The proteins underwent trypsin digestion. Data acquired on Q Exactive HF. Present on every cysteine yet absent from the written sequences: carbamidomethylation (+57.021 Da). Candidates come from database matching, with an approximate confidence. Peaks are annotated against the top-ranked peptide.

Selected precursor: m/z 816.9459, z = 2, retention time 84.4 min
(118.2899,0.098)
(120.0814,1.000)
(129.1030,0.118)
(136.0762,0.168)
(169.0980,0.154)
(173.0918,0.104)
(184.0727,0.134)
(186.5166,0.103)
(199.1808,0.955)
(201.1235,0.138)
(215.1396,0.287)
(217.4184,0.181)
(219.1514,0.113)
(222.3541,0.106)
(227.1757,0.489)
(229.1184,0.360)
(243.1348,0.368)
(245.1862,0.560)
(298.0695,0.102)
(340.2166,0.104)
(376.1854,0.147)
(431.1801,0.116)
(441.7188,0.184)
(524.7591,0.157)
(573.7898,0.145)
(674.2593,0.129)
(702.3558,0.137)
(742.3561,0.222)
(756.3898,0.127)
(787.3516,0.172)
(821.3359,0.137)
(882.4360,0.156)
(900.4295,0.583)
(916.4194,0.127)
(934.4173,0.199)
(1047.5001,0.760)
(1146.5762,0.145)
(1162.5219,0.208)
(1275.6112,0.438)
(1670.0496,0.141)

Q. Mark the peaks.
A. {"y2": 245.1862, "b2": 227.1757, "b7": 742.3561, "b9": 900.4295, "b10": 1047.5001, "b11": 1146.5762, "b12": 1275.6112, "a2": 199.1808, "int(DL-CO)": 201.1235, "int(EL-CO)": 215.1396, "int(DL)": 229.1184, "int(EL)": 243.1348, "int(FVE)": 376.1854, "int(DLDS)": 431.1801, "imm. F": 120.0814}

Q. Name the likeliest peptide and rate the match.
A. IIGDDLDSAFVELIL
Estimated probability: 99%
Runners-up: none

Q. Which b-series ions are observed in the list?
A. b2, b7, b9, b10, b11 and b12.

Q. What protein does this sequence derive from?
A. Tropomyosin (P31816, Locusta migratoria), residues 269 to 283.

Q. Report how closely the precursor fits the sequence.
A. Theoretical m/z = 816.9402, thus error = +7.0 ppm.

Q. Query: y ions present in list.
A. y2.